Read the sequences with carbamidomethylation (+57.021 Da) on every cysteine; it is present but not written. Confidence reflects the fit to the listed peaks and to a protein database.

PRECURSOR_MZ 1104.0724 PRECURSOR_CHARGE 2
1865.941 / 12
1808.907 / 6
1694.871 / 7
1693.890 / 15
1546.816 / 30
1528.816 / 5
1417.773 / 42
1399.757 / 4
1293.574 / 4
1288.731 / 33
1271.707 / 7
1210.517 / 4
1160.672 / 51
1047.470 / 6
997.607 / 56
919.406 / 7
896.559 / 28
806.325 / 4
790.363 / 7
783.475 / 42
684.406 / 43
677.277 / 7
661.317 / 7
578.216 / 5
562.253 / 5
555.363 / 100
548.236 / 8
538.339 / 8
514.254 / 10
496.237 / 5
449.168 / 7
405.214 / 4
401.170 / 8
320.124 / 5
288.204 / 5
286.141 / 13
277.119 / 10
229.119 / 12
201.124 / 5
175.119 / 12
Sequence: LDIGDFEEQYTIVEPGLIR
Assignment confidence: almost certain
Mods: none
Mass error: +6.6 ppm
Matched intensity: 93%
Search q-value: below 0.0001
Protein match: Nidogen (100286769, A0A8R2G7Q2)
Organism: Bombyx mori
Annotation:
y1	175.119
a2	201.124
b2	229.119
int FE	277.119
int DIG	286.141
y2	288.204
int GDF	320.124
int DIGD	401.170
int GDFE	449.168
b5-H2O	496.237
b5	514.254
y5-NH3	538.339
y5	555.363
b6	661.317
y6	684.406
y7	783.475
b7	790.363
y8	896.559
b8	919.406
y9	997.607
b9	1047.470
y10	1160.672
y11-NH3	1271.707
y11	1288.731
b11-H2O	1293.574
y12-H2O	1399.757
y12	1417.773
y13-H2O	1528.816
y13	1546.816
y14	1693.890
y15	1808.907
y16	1865.941

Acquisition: Material from Bombyx mori was analysed. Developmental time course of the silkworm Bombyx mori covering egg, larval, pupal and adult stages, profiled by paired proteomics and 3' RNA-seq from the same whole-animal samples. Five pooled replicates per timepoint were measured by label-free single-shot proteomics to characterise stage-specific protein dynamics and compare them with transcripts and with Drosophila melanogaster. Recorded for this sample: material: whole animal; time: pupa, day 3 post-pupation; stage: pupa. Digestion of the proteins employed trypsin. How were the spectra acquired? On Orbitrap Exploris 480, using HCD.